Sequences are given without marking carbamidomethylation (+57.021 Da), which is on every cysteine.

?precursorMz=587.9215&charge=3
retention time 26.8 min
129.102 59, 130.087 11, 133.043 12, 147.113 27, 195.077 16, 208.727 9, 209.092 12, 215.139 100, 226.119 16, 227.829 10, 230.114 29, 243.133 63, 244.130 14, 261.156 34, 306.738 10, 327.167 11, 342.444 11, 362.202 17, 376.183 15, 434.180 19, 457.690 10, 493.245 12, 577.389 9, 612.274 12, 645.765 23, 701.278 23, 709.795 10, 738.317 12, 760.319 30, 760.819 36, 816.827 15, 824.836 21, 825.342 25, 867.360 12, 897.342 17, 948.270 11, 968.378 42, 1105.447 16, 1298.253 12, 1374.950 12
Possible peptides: {"IETQANHADECMTNK": "high, 99%"}
Modifications: only the fixed ones
Precursor mass error: -1.8 ppm
Organism: Trichoplusia ni
Peak identities: 129.10 [y1-H2O] | 130.09 [y1-NH3] | 133.04 [immonium C(cam)] | 147.11 [y1] | 215.14 [a2] | 230.11 [TQ internal] | 243.13 [b2] | 244.13 [y2-NH3] | 261.16 [y2] | 362.20 [y3] | 493.25 [y4] | 645.77 [y11(2+)] | 701.28 [y12-NH3(2+)] | 709.80 [y12(2+)] | 760.32 [y13(2+)] | 760.82 [y13(2+) isotope] | 824.84 [y14(2+)] | 825.34 [y14(2+) isotope] | 897.34 [y7] | 968.38 [y8] | 1105.45 [y9]

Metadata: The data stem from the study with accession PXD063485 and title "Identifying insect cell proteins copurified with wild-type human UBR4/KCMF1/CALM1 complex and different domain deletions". The sample is from Trichoplusia ni. Digested with trypsin. Instrument: Orbitrap Exploris 480; fragmentation: HCD.